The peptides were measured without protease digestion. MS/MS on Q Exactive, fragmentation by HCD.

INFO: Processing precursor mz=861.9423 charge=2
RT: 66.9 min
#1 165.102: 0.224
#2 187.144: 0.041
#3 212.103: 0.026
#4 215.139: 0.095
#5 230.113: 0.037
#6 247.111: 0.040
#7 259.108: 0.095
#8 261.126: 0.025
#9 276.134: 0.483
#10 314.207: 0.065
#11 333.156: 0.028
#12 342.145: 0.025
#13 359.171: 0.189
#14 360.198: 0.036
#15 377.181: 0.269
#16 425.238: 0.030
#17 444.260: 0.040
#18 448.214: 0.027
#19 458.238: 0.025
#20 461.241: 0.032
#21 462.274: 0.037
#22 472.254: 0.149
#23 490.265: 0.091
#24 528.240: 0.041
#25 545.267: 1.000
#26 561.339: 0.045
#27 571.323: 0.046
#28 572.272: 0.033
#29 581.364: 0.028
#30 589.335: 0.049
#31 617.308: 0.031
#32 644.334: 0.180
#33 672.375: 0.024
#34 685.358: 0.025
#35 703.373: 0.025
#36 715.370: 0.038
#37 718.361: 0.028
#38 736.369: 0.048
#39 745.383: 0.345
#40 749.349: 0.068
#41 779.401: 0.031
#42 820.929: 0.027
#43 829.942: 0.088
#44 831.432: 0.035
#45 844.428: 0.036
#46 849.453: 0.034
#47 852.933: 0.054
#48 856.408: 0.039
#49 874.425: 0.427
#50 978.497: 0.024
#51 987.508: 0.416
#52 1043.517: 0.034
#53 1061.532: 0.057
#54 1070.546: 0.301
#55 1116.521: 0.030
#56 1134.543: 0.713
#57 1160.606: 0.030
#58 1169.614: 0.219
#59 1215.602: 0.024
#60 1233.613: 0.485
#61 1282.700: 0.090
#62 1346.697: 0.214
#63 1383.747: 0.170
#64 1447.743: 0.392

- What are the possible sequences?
  FQTLVM(ox)LETVPRSGE - high

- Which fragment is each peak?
  187.144 int TL-CO | 212.103 int QT-H2O | 215.139 int TL | 230.113 int QT | 247.111 int VM(ox) | 259.108 b2-NH3 | 261.126 int M(ox)L | 276.134 b2 | 314.207 int TLV | 359.171 b3-H2O | 377.181 b3 | 448.214 y4 | 461.241 int TLVM(ox) | 462.274 a4 | 472.254 b4-H2O | 490.265 b4 | 528.240 y5-NH3 | 545.267 y5 | 561.339 a5 | 571.323 b5-H2O | 589.335 b5 | 617.308 y11++ | 644.334 y6 | 672.375 b6-CH4SO | 715.370 y13-H2O++ | 718.361 b6-H2O | 736.369 b6 | 745.383 y7 | 779.401 b14-H2O++ | 829.942 prec-CH4SO++ | 849.453 b7 | 852.933 prec-H2O++ | 856.408 y8-H2O | 874.425 y8 | 978.497 b8 | 987.508 y9 | 1061.532 b9-H2O | 1070.546 y10-CH4SO | 1134.543 y10 | 1160.606 b10-H2O | 1169.614 y11-CH4SO | 1215.602 y11-H2O | 1233.613 y11 | 1282.700 y12-CH4SO | 1346.697 y12 | 1383.747 y13-CH4SO | 1447.743 y13

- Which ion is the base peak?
  The annotation at m/z 545.267 is y5, which stands for the last 5 residues (PRSGE), charge 1+.

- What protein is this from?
  HLA class II histocompatibility antigen, DRB1 beta chain (HLA-DRB1, P01911), residues 184 to 198; it is shared, with other genes numbering 3.